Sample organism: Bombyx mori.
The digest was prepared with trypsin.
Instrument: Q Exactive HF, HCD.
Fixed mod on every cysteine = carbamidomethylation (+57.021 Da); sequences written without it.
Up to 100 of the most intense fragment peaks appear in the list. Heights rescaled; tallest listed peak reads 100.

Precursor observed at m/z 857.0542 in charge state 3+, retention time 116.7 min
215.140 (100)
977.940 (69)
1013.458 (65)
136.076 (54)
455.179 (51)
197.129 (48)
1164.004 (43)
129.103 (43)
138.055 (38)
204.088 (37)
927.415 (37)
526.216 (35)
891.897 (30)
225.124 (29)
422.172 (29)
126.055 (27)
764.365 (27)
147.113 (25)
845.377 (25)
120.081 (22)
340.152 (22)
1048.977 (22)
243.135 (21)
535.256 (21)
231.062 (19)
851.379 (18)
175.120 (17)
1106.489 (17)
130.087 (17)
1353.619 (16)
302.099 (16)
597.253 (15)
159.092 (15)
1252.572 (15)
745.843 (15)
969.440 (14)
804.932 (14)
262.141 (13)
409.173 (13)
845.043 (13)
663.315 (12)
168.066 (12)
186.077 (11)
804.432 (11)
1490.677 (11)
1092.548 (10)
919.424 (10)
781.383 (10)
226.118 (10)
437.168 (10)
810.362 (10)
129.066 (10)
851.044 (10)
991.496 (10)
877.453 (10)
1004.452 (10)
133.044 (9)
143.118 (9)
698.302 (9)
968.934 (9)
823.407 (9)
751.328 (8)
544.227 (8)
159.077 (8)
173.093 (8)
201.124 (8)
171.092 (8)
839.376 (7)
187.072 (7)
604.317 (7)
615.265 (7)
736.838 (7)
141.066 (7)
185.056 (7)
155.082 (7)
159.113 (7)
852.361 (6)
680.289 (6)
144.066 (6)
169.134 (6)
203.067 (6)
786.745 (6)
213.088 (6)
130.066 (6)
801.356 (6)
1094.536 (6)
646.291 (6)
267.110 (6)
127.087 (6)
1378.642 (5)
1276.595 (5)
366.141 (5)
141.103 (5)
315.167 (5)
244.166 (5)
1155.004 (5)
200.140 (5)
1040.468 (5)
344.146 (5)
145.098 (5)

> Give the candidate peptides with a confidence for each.
- ELDDAATAYEHTCTNLTQLCDK: firm

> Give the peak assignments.
129.103: y1-H2O; 130.087: y1-NH3; 133.044: immonium C(cam); 136.076: immonium Y; 145.098: internal-AT-CO; 147.113: y1; 155.082: internal-AT-H2O; 159.077: internal-DA-CO; 173.093: internal-AT; 187.072: internal-DA; 203.067: internal-DD-CO; 215.140: a2; 225.124: b2-H2O; 231.062: internal-DD; 243.135: b2; 262.141: y2; 267.110: internal-EH; 302.099: internal-DDA; 315.167: internal-AATA; 340.152: b3-H2O; 344.146: internal-LDD; 422.172: y3; 455.179: b4-H2O; 526.216: b5-H2O; 535.256: y4; 544.227: b5; 597.253: b6-H2O; 615.265: b6; 646.291: y5-NH3; 663.315: y5; 698.302: b7-H2O; 736.838: y12-H2O 2+; 745.843: y12 2+; 764.365: y6; 801.356: y13-H2O 2+; 810.362: y13 2+; 851.044: precursor-H2O 3+; 851.379: precursor-NH3 3+; 877.453: y7; 891.897: y14 2+; 927.415: y15 2+; 968.934: y16-H2O 2+; 969.440: y16-H2O 2+ iso1; 977.940: y16 2+; 991.496: y8; 1004.452: y17-H2O 2+; 1013.458: y17 2+; 1040.468: y18-NH3 2+; 1048.977: y18 2+; 1092.548: y9; 1106.489: y19 2+; 1155.004: y20-H2O 2+; 1164.004: y20 2+; 1252.572: y10; 1353.619: y11; 1490.677: y12

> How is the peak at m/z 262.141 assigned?
m/z 262.141 is labelled y2, which refers to the last 2 residues (DK), charge 1+.

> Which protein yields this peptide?
Nesprin-1 (A0A8R2LZE5), residues 15493 to 15514; it is shared, with other genes numbering 8.